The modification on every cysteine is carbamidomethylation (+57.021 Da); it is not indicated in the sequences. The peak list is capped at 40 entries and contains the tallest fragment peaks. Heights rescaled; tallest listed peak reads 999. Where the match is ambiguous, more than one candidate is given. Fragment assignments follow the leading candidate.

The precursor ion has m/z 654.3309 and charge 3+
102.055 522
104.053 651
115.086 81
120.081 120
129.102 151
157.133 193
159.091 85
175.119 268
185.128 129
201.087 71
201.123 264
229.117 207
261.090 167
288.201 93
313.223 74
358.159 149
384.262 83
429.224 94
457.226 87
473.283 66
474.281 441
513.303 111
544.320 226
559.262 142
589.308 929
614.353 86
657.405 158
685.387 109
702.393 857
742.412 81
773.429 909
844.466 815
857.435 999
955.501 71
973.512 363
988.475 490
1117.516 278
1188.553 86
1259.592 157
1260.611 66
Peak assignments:
857.435 → b9
589.308 → y4
773.429 → y6
702.393 → y5
844.466 → y7
104.053 → imm. M
102.055 → imm. E
988.475 → b10
474.281 → y3
973.512 → y8
1117.516 → b11
175.119 → y1
157.133 → AL-28 internal
261.090 → ME internal
1259.592 → b13
559.262 → b11^2+
185.128 → AL internal
513.303 → b5
685.387 → b7
429.224 → b9^2+
288.201 → y2
1188.553 → b12
614.353 → b6
159.091 → imm. W
384.262 → b4
742.412 → b8
313.223 → b3
201.087 → AE internal
955.501 → y8-18
Match: KALAETAGDMEAAIDWLR
Est. probability: 0.99
Other possibilities: none found
Modifications: none; Monoisotopic mass: 1959.9724 Da; Share of listed intensity explained: 86%; Bond coverage: 15 of 17; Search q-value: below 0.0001; Measured neutral mass: 1959.971 Da; Order taken from the database: K1-L3
Likely interfering peptide: DLEVVESSEQGMLAQVAR, 3+, precursor 654.32. Ions: b2 229.117, b3 358.159, b4 457.226, y4 473.283, y5 544.320, y6 657.405

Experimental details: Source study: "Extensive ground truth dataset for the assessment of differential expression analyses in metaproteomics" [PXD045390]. Protein digestion was performed with trypsin. Instrument and fragmentation method: Orbitrap Exploris 480, HCD.